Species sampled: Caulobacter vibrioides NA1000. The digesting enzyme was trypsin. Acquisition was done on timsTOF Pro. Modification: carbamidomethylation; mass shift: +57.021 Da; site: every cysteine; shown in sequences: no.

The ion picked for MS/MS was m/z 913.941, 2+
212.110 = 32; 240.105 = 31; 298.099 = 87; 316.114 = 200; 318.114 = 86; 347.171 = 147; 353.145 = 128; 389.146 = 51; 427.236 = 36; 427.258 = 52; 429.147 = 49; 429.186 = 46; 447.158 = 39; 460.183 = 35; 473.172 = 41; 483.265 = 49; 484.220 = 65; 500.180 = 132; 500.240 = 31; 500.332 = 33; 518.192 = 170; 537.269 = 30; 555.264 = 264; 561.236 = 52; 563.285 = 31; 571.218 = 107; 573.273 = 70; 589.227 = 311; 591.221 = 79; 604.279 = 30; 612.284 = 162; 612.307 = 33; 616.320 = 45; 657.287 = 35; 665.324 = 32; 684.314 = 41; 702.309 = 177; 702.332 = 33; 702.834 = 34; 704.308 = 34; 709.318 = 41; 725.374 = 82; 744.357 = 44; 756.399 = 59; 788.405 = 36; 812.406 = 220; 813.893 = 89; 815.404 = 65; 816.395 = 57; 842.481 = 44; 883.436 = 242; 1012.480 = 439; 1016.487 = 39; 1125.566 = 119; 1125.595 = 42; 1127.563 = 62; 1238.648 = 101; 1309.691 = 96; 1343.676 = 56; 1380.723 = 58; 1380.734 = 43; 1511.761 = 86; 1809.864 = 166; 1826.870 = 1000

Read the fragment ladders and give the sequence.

For precursor m/z 913.941 and charge 2+: neutral mass 1825.867 Da.

y series, reading in from the C-terminus, initial value water plus a proton (19.018):
y ion 347.171: +328.153 = a stretch of undetermined residues
y ion 484.220: +137.049 = H
y ion 555.264: +71.044 = A
y ion 612.284: +57.020 = G
y ion 725.374: +113.090 = L/I
y ion 812.406: +87.032 = S
y ion 883.436: +71.030 = A
y ion 1012.480: +129.044 = E
y ion 1125.566: +113.086 = L/I
y ion 1238.648: +113.082 = L/I
y ion 1309.691: +71.043 = A
y ion 1380.723: +71.032 = A
y ion 1511.761: +131.038 = M
MH+ - last y ion: 315.11 = a gap consistent with E + W

b-ion series, N-terminus onward, starting at 1.007 (a proton):
b ion 316.114: +315.107 = a gap consistent with E + W
b ion 447.158: +131.044 = M
b ion 518.192: +71.034 = A
b ion 589.227: +71.035 = A
b ion 702.309: +113.082 = L/I
b ion 815.404: +113.095 = L/I

Sequence with mass gaps: <gap 315.107>MAALLEASLGAH<gap 328.153>. Mass does not tell L from I, so L stands for either.

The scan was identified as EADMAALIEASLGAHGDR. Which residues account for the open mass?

Gap 315.107 -> EAD (315.107)
Gap 328.153 -> GDR (328.150)
Calculated mass 1825.863 Da; observed 1825.867 Da.

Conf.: 99%
Marked peaks: 347.171 = y3, 484.220 = y4, 555.264 = y5, 612.284 = y6, 725.374 = y7, 812.406 = y8, 883.436 = y9, 1012.480 = y10, 1125.566 = y11, 563.285 = y11++, 1238.648 = y12, 1309.691 = y13, 1380.723 = y14, 1511.761 = y15, 813.893 = y16++, 316.114 = b3, 447.158 = b4, 518.192 = b5, 589.227 = b6, 702.309 = b7, 815.404 = b8, 298.099 = b3-H2O, 429.147 = b4-H2O, 500.180 = b5-H2O, 571.218 = b6-H2O, 561.236 = a6, 1826.870 = prec, 318.114 = int. ADM, 389.146 = int. ADMA, 427.258 = int. ALIE